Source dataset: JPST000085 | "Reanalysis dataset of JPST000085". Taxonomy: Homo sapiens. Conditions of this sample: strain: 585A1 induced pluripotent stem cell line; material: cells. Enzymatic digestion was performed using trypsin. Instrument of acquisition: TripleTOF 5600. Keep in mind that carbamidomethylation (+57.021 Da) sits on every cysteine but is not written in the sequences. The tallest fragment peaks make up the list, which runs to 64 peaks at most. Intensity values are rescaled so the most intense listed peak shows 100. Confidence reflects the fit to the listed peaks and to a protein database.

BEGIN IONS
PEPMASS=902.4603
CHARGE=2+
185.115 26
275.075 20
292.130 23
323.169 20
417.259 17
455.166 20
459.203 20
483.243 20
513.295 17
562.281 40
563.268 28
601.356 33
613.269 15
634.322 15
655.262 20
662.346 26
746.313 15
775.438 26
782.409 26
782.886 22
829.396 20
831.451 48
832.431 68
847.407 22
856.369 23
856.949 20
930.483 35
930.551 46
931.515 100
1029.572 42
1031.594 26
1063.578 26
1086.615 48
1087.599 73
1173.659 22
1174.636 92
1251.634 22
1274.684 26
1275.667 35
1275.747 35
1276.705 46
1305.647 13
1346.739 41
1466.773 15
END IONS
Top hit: AINCATSGVVGLVNCLR
Chance of being right: 90%
Runners-up: n/a
Chemical formula: C74H130N24O24S2; Calculated monoisotopic mass: 1802.9131 Da; Mass error: -3.9 ppm; Share of listed intensity explained: 19%; Cleavages seen: 7 of 16; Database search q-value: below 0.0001; Protein match: Fatty acid synthase (FASN, P49327); Taxon: Homo sapiens; Neutral mass: 1802.906 Da; Stretches of unproven order: A1-C4, G11-V13, N14-R17
Labelled peaks:
y10	1086.615
y7	831.451
y9	1029.572
y4	562.281
y12	1274.684
y11	1173.659
b4	459.203
b6-H2O	613.269